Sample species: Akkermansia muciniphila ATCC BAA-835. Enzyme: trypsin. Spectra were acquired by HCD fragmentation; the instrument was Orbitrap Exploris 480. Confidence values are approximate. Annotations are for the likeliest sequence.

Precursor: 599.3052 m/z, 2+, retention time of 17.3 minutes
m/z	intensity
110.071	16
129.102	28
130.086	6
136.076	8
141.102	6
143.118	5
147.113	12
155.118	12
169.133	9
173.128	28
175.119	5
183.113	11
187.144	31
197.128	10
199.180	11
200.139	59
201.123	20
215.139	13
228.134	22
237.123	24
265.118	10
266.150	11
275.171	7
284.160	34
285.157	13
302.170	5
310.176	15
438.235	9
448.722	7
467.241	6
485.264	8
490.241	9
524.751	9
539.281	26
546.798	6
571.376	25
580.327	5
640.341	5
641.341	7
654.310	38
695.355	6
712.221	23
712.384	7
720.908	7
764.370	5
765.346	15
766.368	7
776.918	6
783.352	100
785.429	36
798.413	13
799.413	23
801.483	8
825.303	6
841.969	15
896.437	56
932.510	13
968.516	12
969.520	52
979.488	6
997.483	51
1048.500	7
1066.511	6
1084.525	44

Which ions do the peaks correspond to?
y1 +K 147.11
y2 +Y 310.18
y3 +Q 438.24
y4 +T 539.28
y5 +D 654.31
y6 +E 783.35
y7 +L 896.44
y7 2+ 448.72
y8 +T 997.48
y9 +S 1084.53
b2 +LS 201.12
b3 +T 302.17
y1-H2O 129.10
y1-NH3 130.09
y6-H2O 765.35
y8-H2O 2+ 490.24
y9-H2O 1066.51
b2-H2O 183.11
b3-H2O 284.16
a2 173.13
int(TL-CO) 187.14
int(TL-H2O) 197.13
int(TL) 215.14
immonium Y 136.08

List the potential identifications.
LSTLEDTQYK
How sure: firm
Likely co-fragmented peptide: NIGISAHIDAGK, charge 2, m/z 598.33; its peaks: b2 228.13, y3 275.17, b3 285.16, y6 640.34, y8 798.41, y10 968.52